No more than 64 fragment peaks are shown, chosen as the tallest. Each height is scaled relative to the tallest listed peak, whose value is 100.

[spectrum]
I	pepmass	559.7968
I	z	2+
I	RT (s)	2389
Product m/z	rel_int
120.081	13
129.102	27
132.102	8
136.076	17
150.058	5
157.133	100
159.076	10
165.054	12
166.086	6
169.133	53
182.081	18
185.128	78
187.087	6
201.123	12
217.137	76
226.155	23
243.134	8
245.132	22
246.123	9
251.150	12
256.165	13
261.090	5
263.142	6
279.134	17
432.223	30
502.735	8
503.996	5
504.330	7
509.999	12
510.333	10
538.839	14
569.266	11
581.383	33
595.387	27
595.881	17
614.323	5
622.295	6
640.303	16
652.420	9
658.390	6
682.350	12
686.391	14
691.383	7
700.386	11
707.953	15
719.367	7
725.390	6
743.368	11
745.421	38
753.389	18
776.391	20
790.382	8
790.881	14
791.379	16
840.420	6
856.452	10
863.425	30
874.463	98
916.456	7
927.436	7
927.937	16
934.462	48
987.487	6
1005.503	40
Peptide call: ALASGSSIHLY [99%]
Modifications: none
Monoisotopic mass: 1117.5768 Da
Mass error: +2.0 ppm
Cleavages seen: 6 of 10
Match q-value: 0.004
Protein: Transducin beta-like protein 2 (TBL2, Q9Y4P3)
Protein positions: 347-357
Observed mass: 1117.579 Da
Stretches of unproven order: A1-L2, S6-I8, H9-L10
Annotation:
182.081,y1+ +Y
432.223,y3+ +HL
719.367,y6+ +SSI
776.391,y7+ +G
863.425,y8+ +S
934.462,y9+ +A
185.128,b2+ +AL
256.165,b3+ +A
614.323,y5-H2O+
916.456,y9-H2O+
157.133,a2+
136.076,Y immonium

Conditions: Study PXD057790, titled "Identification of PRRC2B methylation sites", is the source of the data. The sample was taken from Homo sapiens. Recorded for this sample: strain: HEK 293T; extract: chymotrypsin digest. The proteins had been digested by chymotrypsin. The instrument was Q Exactive, and the fragmentation method was HCD.